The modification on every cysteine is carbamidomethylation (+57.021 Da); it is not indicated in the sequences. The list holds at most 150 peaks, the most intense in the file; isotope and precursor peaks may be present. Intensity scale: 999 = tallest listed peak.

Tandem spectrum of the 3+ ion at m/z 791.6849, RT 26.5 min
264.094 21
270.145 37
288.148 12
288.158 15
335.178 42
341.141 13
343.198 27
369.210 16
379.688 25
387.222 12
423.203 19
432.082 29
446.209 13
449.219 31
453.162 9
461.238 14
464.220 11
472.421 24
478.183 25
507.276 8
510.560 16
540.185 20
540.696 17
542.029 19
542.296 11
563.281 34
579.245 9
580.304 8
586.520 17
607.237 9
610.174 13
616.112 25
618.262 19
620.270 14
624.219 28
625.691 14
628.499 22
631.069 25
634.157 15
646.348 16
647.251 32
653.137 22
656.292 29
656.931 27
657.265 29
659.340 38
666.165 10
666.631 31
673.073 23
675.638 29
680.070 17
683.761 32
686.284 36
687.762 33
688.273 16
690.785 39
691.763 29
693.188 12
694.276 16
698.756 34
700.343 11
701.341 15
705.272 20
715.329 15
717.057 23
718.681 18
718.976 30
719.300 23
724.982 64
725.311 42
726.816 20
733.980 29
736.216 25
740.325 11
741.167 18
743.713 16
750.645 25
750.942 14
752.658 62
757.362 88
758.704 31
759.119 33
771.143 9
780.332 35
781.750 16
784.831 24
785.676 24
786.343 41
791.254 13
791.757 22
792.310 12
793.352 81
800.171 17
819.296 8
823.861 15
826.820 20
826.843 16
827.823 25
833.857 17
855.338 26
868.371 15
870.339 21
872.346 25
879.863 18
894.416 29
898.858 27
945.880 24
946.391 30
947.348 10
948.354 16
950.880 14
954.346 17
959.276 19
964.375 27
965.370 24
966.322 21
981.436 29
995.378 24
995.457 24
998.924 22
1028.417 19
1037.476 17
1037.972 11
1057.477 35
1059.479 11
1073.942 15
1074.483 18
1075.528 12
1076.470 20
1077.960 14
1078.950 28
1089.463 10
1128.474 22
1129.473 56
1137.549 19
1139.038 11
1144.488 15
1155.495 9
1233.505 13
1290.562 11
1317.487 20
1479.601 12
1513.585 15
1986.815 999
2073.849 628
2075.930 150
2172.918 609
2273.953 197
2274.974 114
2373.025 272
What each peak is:
y3 +GMK	335.178
y4 +E	464.220
y5 +V	563.281
y6 +H	700.343
y7 +G	757.362
y8 +H	894.416
y9 +Y	1057.477
y11++ +CY	690.785
y16	1986.815
y17 +S	2073.849
y18 +V	2172.918
y19 +T	2273.953
b4	387.222
b12	1479.601
y4-H2O	446.209
y7-NH3	740.325
y14-NH3++	879.863
y17-H2O++	1028.417
y18-H2O++	1077.960
y19-H2O++	1128.474
b4-H2O	369.210
b6-H2O	580.304
b16-H2O++	946.391
precursor-H2O+++	785.676
precursor	2373.025
internal-PNE	341.141
internal-HCYY	624.219
y19 isotope	2274.974
Likeliest peptide: VTVSPNEEHCYYHGHVEGMK
Assignment confidence: near certain, 99%
Could also be: n/a
Modifications: only the fixed ones
Theoretical neutral mass: 2372.0314 Da
Precursor error: +0.6 ppm
Explained intensity: 54%
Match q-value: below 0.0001
Measured neutral mass: 2372.033 Da
Residues whose order the peaks leave open: P5-H9, C10-Y11, G18-K20

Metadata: Digestion protease: trypsin. Instrument used: timsTOF Pro.